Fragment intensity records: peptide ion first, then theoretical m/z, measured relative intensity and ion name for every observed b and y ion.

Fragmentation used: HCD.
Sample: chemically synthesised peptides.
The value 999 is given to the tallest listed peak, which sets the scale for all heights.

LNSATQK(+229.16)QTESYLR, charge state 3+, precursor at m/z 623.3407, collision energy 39
* 175.119 -> 969 <y1>
* 228.134 -> 509 <b2>
* 288.203 -> 110 <y2>
* 315.166 -> 210 <b3>
* 451.266 -> 60 <y3>
* 486.787 -> 400 <b7++>
* 538.298 -> 480 <y4>
* 615.310 -> 70 <b6>
* 627.356 -> 579 <y8++>
* 667.341 -> 360 <y5>
* 691.385 -> 480 <y9++>
* 741.909 -> 809 <y10++>
* 768.389 -> 490 <y6>
* 777.428 -> 440 <y11++>
* 820.944 -> 999 <y12++>
* 877.965 -> 380 <y13++>
* 896.447 -> 360 <y7>
* 972.568 -> 70 <b7>

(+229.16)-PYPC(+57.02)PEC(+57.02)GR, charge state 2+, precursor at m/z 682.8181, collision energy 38
* 175.119 -> 749 <y1>
* 232.140 -> 170 <y2>
* 392.171 -> 699 <y3>
* 490.286 -> 999 <b2>
* 618.266 -> 380 <y5>
* 747.370 -> 549 <b4>
* 875.350 -> 929 <y7>
* 973.465 -> 200 <b6>
* 1038.413 -> 170 <y8>

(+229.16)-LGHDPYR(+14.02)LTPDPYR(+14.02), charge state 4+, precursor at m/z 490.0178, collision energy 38
* 189.135 -> 210 <y1>
* 225.129 -> 40 <y3++>
* 269.171 -> 400 <b3++>
* 326.684 -> 370 <b4++>
* 331.169 -> 20 <y5++>
* 343.254 -> 120 <b1>
* 352.198 -> 60 <y2>
* 361.536 -> 20 <b7+++>
* 375.211 -> 50 <b5++>
* 400.276 -> 769 <b2>
* 432.914 -> 10 <b9+++>
* 449.251 -> 999 <y3>
* 537.335 -> 80 <b3>
* 541.801 -> 20 <b7++>
* 564.278 -> 40 <y4>
* 598.343 -> 10 <b8++>
* 604.825 -> 10 <y9++>
* 648.867 -> 20 <b9++>
* 652.362 -> 160 <b4>
* 653.351 -> 290 <y10++>
* 661.330 -> 80 <y5>
* 710.865 -> 30 <y11++>
* 754.907 -> 30 <b11++>
* 762.378 -> 20 <y6>
* 875.462 -> 20 <y7>

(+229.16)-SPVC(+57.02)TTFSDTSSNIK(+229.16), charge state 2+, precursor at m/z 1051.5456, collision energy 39
* 317.202 -> 999 <b1>
* 376.276 -> 889 <y1>
* 414.255 -> 40 <b2>
* 489.360 -> 310 <y2>
* 513.323 -> 300 <b3>
* 603.403 -> 230 <y3>
* 673.354 -> 270 <b4>
* 690.435 -> 260 <y4>
* 774.402 -> 170 <b5>
* 777.467 -> 200 <y5>
* 875.449 -> 160 <b6>
* 878.514 -> 350 <y6>
* 993.541 -> 80 <y7>
* 1022.518 -> 80 <b7>
* 1080.573 -> 180 <y8>
* 1224.577 -> 130 <b9>
* 1227.642 -> 70 <y9>
* 1328.690 -> 60 <y10>
* 1429.737 -> 40 <y11>

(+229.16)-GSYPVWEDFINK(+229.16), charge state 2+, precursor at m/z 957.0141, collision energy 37
* 287.192 -> 190 <b1>
* 374.224 -> 699 <b2>
* 376.276 -> 430 <y1>
* 490.319 -> 599 <y2>
* 537.287 -> 999 <b3>
* 603.403 -> 230 <y3>
* 634.340 -> 150 <b4>
* 688.874 -> 10 <y9++>
* 733.408 -> 470 <b5>
* 750.471 -> 509 <y4>
* 865.498 -> 240 <y5>
* 919.488 -> 140 <b6>
* 994.541 -> 190 <y6>
* 1048.530 -> 120 <b7>
* 1163.557 -> 380 <b8>
* 1180.620 -> 230 <y7>
* 1279.688 -> 50 <y8>
* 1310.625 -> 130 <b9>
* 1376.741 -> 270 <y9>
* 1423.710 -> 60 <b10>
* 1537.752 -> 30 <b11>
* 1539.804 -> 30 <y10>
* 1626.837 -> 10 <y11>

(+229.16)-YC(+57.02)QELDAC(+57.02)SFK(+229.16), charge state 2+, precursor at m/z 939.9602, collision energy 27
* 376.276 -> 370 <y1>
* 393.234 -> 350 <b1>
* 523.344 -> 130 <y2>
* 553.264 -> 170 <b2>
* 610.376 -> 210 <y3>
* 681.323 -> 150 <b3>
* 743.847 -> 50 <y10++>
* 770.407 -> 150 <y4>
* 810.365 -> 330 <b4>
* 841.444 -> 999 <y5>
* 923.449 -> 240 <b5>
* 956.471 -> 260 <y6>
* 1038.476 -> 899 <b6>
* 1069.555 -> 210 <y7>
* 1109.513 -> 140 <b7>
* 1198.598 -> 110 <y8>
* 1269.544 -> 50 <b8>
* 1326.656 -> 50 <y9>
* 1356.576 -> 30 <b9>
* 1486.687 -> 140 <y10>
* 1503.645 -> 60 <b10>